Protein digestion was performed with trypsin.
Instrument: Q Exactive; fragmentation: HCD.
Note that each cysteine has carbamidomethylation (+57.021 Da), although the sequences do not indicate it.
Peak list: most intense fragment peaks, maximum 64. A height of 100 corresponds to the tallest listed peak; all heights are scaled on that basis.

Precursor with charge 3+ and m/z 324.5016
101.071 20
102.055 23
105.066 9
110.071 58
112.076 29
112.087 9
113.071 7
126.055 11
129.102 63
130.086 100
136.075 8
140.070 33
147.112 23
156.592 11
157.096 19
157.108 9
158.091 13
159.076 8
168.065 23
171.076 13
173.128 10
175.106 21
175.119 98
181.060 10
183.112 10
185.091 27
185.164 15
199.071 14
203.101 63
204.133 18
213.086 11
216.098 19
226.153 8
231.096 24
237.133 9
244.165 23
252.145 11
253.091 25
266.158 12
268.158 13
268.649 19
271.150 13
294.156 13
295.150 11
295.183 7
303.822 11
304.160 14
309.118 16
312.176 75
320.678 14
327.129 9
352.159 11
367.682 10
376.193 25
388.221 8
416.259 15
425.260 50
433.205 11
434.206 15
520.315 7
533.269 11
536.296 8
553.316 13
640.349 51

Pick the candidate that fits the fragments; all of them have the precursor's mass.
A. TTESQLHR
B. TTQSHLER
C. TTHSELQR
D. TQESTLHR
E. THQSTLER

Best fit: A
Matches among the b and y ions: 8 for A, 3 for B, 3 for C, 4 for D and 2 for E.

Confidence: high
What each peak is:
  101.07 imm Q
  102.06 imm E
  110.07 imm H
  112.09 imm R-NH3
  156.59 y2++
  157.11 y1-H2O
  158.09 y1-NH3
  175.11 a2
  175.12 y1
  185.09 b2-H2O
  203.10 b2
  213.09 TE-H2O internal
  216.10 SQ internal
  231.10 TE internal
  268.65 y4-NH3++
  295.15 y2-NH3
  312.18 y2
  320.68 y5++
  376.19 y6-H2O++
  425.26 y3
  536.30 y4-NH3
  553.32 y4
  640.35 y5